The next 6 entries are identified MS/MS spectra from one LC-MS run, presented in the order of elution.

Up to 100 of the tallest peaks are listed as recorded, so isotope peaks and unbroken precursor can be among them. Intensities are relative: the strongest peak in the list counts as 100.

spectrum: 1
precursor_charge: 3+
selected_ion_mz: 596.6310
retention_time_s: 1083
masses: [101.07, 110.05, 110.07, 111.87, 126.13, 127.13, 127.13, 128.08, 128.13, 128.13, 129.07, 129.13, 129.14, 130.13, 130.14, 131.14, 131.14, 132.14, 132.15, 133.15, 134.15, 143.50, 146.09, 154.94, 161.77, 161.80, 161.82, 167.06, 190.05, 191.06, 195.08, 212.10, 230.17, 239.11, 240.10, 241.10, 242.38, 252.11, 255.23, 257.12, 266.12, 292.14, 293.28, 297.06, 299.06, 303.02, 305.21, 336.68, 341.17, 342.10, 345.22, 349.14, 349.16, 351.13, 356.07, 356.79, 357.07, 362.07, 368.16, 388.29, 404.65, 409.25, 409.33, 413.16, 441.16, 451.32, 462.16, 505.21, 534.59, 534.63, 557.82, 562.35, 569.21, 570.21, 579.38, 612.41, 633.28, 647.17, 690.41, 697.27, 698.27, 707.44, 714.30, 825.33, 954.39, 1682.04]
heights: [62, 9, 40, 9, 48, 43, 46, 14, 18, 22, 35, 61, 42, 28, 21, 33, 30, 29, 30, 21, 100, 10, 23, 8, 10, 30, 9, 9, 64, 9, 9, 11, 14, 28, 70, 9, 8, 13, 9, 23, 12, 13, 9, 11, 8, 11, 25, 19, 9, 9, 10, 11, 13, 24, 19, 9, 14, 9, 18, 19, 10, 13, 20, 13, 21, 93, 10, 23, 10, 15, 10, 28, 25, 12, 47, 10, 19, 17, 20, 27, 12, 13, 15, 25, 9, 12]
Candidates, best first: {"[+42.0106]-M[+15.9949]NHQQQQQQQK[+304.2071]": 0.99}
Bonds covered: 8 of 10 | From protein: Ubiquitin carboxyl-terminal hydrolase 7 (USP7, Q93009) | Order taken from the database: N2-H3
Labelled peaks:
- 101.07: Imm-Q
- 110.07: Imm-H
- 126.13: tag reporter
- 127.13: tag reporter
- 127.13: tag reporter
- 128.13: tag reporter
- 128.13: tag reporter
- 129.13: tag reporter
- 129.14: tag reporter
- 130.13: tag reporter
- 130.14: tag reporter
- 131.14: tag reporter
- 131.14: tag reporter
- 132.14: tag reporter
- 132.15: tag reporter
- 133.15: tag reporter
- 134.15: tag reporter
- 190.05: b1
- 191.06: b1 isotope
- 240.10: b2-CH4SO
- 241.10: b2-CH4SO isotope
- 305.21: cleaved tag
- 349.14: b5++
- 404.65: b6-NH3++
- 413.16: b6++
- 441.16: b3
- 451.32: y1
- 505.21: b4-CH4SO
- 562.35: y2-NH3
- 569.21: b4
- 570.21: b4 isotope
- 579.38: y2
- 633.28: b5-CH4SO
- 690.41: y3-NH3
- 697.27: b5
- 698.27: b5 isotope
- 707.44: y3
- 825.33: b6

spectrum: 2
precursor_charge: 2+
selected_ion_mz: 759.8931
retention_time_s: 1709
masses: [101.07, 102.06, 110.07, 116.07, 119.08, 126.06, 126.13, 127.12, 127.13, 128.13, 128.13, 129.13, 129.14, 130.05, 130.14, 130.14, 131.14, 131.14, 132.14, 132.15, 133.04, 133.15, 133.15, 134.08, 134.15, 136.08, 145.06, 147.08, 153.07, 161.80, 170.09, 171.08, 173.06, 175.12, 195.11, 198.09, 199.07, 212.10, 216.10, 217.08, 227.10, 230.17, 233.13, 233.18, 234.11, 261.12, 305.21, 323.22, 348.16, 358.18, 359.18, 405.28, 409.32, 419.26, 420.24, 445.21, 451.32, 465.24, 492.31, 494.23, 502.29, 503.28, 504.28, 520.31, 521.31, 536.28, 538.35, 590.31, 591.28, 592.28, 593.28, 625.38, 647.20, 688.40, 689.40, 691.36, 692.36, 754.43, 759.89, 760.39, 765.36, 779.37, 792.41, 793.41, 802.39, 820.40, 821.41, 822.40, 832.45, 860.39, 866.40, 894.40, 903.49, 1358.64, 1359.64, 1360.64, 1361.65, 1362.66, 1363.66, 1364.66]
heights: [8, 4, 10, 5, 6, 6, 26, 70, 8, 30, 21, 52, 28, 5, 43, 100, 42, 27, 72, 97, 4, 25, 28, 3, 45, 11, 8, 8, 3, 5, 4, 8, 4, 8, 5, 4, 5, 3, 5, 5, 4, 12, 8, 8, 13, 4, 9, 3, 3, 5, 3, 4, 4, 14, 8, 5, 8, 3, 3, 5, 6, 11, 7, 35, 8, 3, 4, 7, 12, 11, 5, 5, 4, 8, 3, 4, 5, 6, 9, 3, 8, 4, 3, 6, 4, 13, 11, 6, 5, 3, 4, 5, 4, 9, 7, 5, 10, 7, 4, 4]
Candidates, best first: {"[+304.2071]-DETDESSK[+304.2071]": 0.90}
Bonds covered: 5 of 7 | From protein: tRNA (guanine(6)-N(2))-methyltransferase THUMP3 (THUMPD3, Q9BV44) | Order taken from the database: E2-D4
Labelled peaks:
- 102.06: Imm-E
- 126.13: tag reporter
- 127.12: tag reporter
- 127.13: tag reporter
- 128.13: tag reporter
- 128.13: tag reporter
- 129.13: tag reporter
- 129.14: tag reporter
- 130.14: tag reporter
- 130.14: tag reporter
- 131.14: tag reporter
- 131.14: tag reporter
- 132.14: tag reporter
- 132.15: tag reporter
- 133.15: tag reporter
- 133.15: tag reporter
- 134.15: tag reporter
- 305.21: cleaved tag
- 420.24: b1
- 451.32: y1
- 538.35: y2
- 625.38: y3
- 754.43: y4
- 759.89: precursor++
- 760.39: precursor++ isotope
- 765.36: b4
- 866.40: a5
- 894.40: b5

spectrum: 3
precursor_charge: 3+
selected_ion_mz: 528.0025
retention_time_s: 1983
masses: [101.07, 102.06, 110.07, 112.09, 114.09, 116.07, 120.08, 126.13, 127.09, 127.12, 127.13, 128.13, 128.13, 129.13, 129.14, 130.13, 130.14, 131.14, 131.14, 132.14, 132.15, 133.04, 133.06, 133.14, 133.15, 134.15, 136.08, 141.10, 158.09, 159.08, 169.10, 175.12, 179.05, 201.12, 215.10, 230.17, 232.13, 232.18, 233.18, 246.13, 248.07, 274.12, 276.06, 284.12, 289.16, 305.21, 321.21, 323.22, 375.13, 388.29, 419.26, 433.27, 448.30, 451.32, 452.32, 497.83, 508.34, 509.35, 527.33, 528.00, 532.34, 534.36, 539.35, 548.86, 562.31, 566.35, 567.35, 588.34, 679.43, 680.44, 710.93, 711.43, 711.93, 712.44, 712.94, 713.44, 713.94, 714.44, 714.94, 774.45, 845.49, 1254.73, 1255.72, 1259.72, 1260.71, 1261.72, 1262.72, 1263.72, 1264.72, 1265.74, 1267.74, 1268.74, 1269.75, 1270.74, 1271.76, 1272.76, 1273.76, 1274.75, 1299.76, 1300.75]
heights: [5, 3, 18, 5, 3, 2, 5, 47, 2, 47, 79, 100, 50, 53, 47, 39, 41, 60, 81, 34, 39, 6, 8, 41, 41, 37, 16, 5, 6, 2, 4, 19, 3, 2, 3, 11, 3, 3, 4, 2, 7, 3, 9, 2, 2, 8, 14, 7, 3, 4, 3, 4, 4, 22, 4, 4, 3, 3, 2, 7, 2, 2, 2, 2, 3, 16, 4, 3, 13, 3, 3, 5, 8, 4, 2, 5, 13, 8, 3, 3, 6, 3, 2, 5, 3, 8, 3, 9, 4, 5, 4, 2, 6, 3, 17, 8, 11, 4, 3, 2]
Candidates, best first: {"[+304.2071]-K[+304.2071]ASVTIQAR": 0.90}
Bonds covered: 5 of 8 | From protein: Coiled-coil domain-containing protein 6 (CCDC6, Q16204) | Order taken from the database: T5-A8
Labelled peaks:
- 101.07: Imm-Q
- 112.09: Imm-R-NH3
- 126.13: tag reporter
- 127.12: tag reporter
- 127.13: tag reporter
- 128.13: tag reporter
- 128.13: tag reporter
- 129.13: tag reporter
- 129.14: tag reporter
- 130.13: tag reporter
- 130.14: tag reporter
- 131.14: tag reporter
- 131.14: tag reporter
- 132.14: tag reporter
- 132.15: tag reporter
- 133.14: tag reporter
- 133.15: tag reporter
- 134.15: tag reporter
- 158.09: y1-NH3
- 175.12: y1
- 305.21: cleaved tag
- 448.30: b3++
- 497.83: b4++
- 528.00: precursor+++
- 539.35: b5-H2O++
- 588.34: y5
- 774.45: y7
- 845.49: y8

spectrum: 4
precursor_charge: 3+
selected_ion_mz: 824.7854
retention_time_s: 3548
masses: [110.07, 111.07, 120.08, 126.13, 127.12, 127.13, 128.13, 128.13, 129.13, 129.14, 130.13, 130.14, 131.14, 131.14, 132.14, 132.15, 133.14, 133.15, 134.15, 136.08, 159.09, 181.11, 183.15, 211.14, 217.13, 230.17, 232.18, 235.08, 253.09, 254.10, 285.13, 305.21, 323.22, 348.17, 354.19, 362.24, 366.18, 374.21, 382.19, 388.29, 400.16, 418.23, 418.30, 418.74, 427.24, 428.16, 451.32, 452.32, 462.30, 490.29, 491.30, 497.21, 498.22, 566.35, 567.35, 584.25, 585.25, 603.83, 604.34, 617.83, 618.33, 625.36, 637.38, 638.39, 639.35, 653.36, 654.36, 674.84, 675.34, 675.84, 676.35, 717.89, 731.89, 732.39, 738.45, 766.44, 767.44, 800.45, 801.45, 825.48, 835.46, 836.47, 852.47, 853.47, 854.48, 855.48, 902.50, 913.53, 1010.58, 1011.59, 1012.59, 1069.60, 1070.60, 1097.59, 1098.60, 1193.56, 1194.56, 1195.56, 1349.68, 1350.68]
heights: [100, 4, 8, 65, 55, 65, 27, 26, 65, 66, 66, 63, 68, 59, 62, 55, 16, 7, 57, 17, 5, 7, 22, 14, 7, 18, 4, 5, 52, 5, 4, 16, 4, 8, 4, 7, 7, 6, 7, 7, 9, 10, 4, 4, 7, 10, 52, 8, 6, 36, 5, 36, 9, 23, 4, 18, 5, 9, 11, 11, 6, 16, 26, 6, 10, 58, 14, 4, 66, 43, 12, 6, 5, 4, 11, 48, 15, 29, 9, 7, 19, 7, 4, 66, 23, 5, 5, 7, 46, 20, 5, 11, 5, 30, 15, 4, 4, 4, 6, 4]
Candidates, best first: {"[+304.2071]-GQYISPFHDIPIYADK[+304.2071]": 0.99}
Bonds covered: 14 of 15 | From protein: Inorganic pyrophosphatase (PPA1, Q15181) | Order taken from the database: P6-F7
Labelled peaks:
- 110.07: Imm-H
- 111.07: Imm-H isotope
- 120.08: Imm-F
- 126.13: tag reporter
- 127.12: tag reporter
- 127.13: tag reporter
- 128.13: tag reporter
- 128.13: tag reporter
- 129.13: tag reporter
- 129.14: tag reporter
- 130.13: tag reporter
- 130.14: tag reporter
- 131.14: tag reporter
- 131.14: tag reporter
- 132.14: tag reporter
- 132.15: tag reporter
- 133.14: tag reporter
- 133.15: tag reporter
- 134.15: tag reporter
- 136.08: Imm-Y
- 183.15: int IP-CO
- 211.14: int IP
- 253.09: int HD
- 254.10: int HD isotope
- 285.13: int FH
- 305.21: cleaved tag
- 362.24: b1
- 366.18: int HDI
- 374.21: int PIY
- 382.19: int PFH
- 400.16: int FHD
- 451.32: y1
- 452.32: y1 isotope
- 462.30: a2
- 490.29: b2
- 491.30: b2 isotope
- 497.21: int PFHD
- 498.22: int PFHD isotope
- 566.35: y2
- 567.35: y2 isotope
- 617.83: b8++
- 618.33: b8++ isotope
- 625.36: a3
- 637.38: y3
- 638.39: y3 isotope
- 653.36: b3
- 654.36: b3 isotope
- 675.34: b9++
- 675.84: b9++ isotope
- 676.35: b9++ 2nd isotope
- 731.89: b10++
- 732.39: b10++ isotope
- 738.45: a4
- 766.44: b4
- 767.44: b4 isotope
- 800.45: y4
- 801.45: y4 isotope
- 825.48: a5
- 835.46: b5-H2O
- 836.47: b5-H2O isotope
- 853.47: b5
- 854.48: b5 isotope
- 855.48: b5 2nd isotope
- 913.53: y5
- 1010.58: y6
- 1011.59: y6 isotope
- 1012.59: y6 2nd isotope
- 1069.60: a7
- 1070.60: a7 isotope
- 1097.59: b7
- 1098.60: b7 isotope
- 1349.68: b9
- 1350.68: b9 isotope

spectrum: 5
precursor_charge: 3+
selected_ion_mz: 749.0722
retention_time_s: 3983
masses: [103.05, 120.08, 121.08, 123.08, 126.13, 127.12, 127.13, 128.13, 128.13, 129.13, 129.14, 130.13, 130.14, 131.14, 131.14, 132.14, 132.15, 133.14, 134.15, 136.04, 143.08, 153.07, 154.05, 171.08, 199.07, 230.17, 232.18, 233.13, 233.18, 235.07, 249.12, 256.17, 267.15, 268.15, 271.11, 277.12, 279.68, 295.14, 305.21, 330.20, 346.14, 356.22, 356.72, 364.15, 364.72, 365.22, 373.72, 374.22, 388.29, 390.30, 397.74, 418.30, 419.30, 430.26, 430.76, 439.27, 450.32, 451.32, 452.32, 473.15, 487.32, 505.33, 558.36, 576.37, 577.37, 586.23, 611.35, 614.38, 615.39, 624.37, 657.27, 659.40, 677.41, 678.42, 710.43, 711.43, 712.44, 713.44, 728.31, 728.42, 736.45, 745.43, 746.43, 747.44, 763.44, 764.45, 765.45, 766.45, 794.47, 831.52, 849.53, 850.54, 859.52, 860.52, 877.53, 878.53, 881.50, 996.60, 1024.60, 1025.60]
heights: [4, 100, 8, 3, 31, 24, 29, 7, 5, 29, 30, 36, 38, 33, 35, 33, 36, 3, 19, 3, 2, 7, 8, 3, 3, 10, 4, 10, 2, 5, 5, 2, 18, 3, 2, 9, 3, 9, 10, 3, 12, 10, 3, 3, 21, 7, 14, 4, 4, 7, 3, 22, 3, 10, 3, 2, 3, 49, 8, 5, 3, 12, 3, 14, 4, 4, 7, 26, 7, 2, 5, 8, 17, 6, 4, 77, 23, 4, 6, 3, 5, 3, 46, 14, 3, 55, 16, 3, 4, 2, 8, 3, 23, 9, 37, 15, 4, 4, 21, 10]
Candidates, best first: {"[+304.2071]-ISATSIFFESM[+15.9949]PYK[+304.2071]": 0.99}
Bonds covered: 10 of 13 | Order taken from the database: F8-M11
Labelled peaks:
- 120.08: Imm-F
- 121.08: Imm-F isotope
- 126.13: tag reporter
- 127.12: tag reporter
- 127.13: tag reporter
- 128.13: tag reporter
- 128.13: tag reporter
- 129.13: tag reporter
- 129.14: tag reporter
- 130.13: tag reporter
- 130.14: tag reporter
- 131.14: tag reporter
- 131.14: tag reporter
- 132.14: tag reporter
- 132.15: tag reporter
- 133.14: tag reporter
- 134.15: tag reporter
- 235.07: int SM[+15.9949]
- 249.12: int FE-CO
- 267.15: int FF-CO
- 268.15: int FF-CO isotope
- 277.12: int FE
- 295.14: int FF
- 305.21: cleaved tag
- 346.14: int FES-H2O
- 356.22: y3++
- 356.72: y3++ isotope
- 364.15: int FES
- 390.30: a1
- 418.30: b1
- 419.30: b1 isotope
- 451.32: y1
- 452.32: y1 isotope
- 487.32: b2-H2O
- 505.33: b2
- 558.36: b3-H2O
- 576.37: b3
- 577.37: b3 isotope
- 614.38: y2
- 615.39: y2 isotope
- 659.40: b4-H2O
- 677.41: b4
- 678.42: b4 isotope
- 711.43: y3
- 712.44: y3 isotope
- 713.44: y3 2nd isotope
- 736.45: a5
- 746.43: b5-H2O
- 747.44: b5-H2O isotope
- 764.45: b5
- 765.45: b5 isotope
- 766.45: b5 2nd isotope
- 794.47: y4-CH4SO
- 849.53: a6
- 850.54: a6 isotope
- 859.52: b6-H2O
- 860.52: b6-H2O isotope
- 877.53: b6
- 878.53: b6 isotope
- 881.50: y5-CH4SO
- 996.60: a7
- 1024.60: b7
- 1025.60: b7 isotope

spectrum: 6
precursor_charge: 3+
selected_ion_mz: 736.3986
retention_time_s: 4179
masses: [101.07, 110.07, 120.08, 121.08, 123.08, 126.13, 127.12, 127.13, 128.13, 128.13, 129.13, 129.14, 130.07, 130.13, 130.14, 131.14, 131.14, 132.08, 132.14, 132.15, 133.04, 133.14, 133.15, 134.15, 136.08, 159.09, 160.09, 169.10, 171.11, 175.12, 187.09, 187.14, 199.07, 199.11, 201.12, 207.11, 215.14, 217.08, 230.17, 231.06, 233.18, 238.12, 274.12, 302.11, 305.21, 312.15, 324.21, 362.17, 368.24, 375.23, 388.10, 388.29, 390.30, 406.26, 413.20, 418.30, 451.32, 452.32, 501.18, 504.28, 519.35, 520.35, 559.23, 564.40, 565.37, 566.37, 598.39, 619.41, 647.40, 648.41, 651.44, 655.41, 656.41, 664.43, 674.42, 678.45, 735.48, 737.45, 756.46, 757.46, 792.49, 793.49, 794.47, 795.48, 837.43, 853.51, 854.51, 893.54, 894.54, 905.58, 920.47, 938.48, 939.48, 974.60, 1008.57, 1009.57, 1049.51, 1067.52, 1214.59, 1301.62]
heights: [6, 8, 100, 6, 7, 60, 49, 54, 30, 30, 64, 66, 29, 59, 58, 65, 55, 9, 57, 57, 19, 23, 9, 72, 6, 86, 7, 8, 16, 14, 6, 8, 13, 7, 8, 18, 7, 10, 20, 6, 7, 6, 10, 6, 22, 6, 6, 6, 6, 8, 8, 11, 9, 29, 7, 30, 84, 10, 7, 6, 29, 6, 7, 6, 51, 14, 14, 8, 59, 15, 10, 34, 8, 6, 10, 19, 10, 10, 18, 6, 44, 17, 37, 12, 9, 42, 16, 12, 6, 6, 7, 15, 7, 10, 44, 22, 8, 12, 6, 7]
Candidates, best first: {"[+304.2071]-TIQFVDWC[+57.0215]PTGFK[+304.2071]": 0.99}
Bonds covered: 11 of 12 | Order taken from the database: W7-C8
Labelled peaks:
- 101.07: Imm-Q
- 120.08: Imm-F
- 121.08: Imm-F isotope
- 126.13: tag reporter
- 127.12: tag reporter
- 127.13: tag reporter
- 128.13: tag reporter
- 128.13: tag reporter
- 129.13: tag reporter
- 129.14: tag reporter
- 130.13: tag reporter
- 130.14: tag reporter
- 131.14: tag reporter
- 131.14: tag reporter
- 132.14: tag reporter
- 132.15: tag reporter
- 133.04: Imm-C(cam)
- 133.14: tag reporter
- 133.15: tag reporter
- 134.15: tag reporter
- 159.09: Imm-W
- 160.09: Imm-W isotope
- 171.11: int PT-CO
- 199.11: int PT
- 274.12: int DW-CO
- 302.11: int DW
- 305.21: cleaved tag
- 362.17: int FVD
- 406.26: b1
- 451.32: y1
- 452.32: y1 isotope
- 519.35: b2
- 520.35: b2 isotope
- 598.39: y2
- 619.41: a3
- 647.40: b3
- 648.41: b3 isotope
- 655.41: y3
- 656.41: y3 isotope
- 756.46: y4
- 757.46: y4 isotope
- 794.47: b4
- 795.48: b4 isotope
- 853.51: y5
- 854.51: y5 isotope
- 893.54: b5
- 894.54: b5 isotope
- 1008.57: b6
- 1009.57: b6 isotope

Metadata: The sample is from Homo sapiens. Time-resolved IMPRINTS-CETSA (thermal shift proteomics) study of PC3 prostate cancer cells treated with 1 mM gemfibrozil, to find proteins whose thermal stability changes over time after treatment. DMSO control and four treatment times (30 min, 2 h, 6 h, 12 h) in three biological replicates were TMT16-multiplexed per heating temperature and fractionated before LC-MS. The sample: strain: PC3; fraction: 18. Digestion of the proteins employed trypsin. Measured on Q Exactive (HCD).